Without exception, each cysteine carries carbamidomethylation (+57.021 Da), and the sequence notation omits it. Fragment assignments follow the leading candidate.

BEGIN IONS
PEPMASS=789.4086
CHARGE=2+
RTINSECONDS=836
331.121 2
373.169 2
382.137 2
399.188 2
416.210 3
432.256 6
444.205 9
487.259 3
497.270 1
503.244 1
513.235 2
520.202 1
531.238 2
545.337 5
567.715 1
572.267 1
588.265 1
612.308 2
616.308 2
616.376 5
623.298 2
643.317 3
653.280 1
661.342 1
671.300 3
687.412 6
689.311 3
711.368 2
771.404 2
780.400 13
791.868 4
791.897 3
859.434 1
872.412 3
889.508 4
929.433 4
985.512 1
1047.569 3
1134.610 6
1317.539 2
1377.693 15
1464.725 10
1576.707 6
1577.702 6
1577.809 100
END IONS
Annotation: 331.121 internal SGN(+0.98)A, 373.169 b4, 416.210 a5, 432.256 y4, 444.205 b5, 503.244 a6, 513.235 b6-H2O, 531.238 b6, 545.337 y5, 588.265 b7, 616.376 y6, 671.300 b8-H2O, 687.412 y7, 689.311 b8, 780.400 p-H2O(2+), 889.508 y9, 1047.569 y11, 1134.610 y12, 1377.693 y15, 1464.725 y16, 1577.809 p
Peptide: LSGN(+0.98)ASGTTTAALTGVR
Assignment confidence: 95%
Error: -1.9 ppm
Matched intensity: 79%
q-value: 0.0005
Protein: Outer membrane autotransporter barrel domain protein (Amuc_1283, B2URM3)
Measured neutral mass: 1576.803 Da
Order taken from the database: G3-N4, T14-R17

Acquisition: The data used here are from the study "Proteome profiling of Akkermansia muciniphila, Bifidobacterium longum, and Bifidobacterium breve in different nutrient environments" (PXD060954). Sample source (organism): Akkermansia muciniphila ATCC BAA-835. Conditions of this sample: strain: ATCC BAA-835; treatment: monoculture; medium: BHI base medium; material: cell pellet; time: 24 h. Proteins were subjected to digestion with trypsin. The mass spectrometer was timsTOF Pro.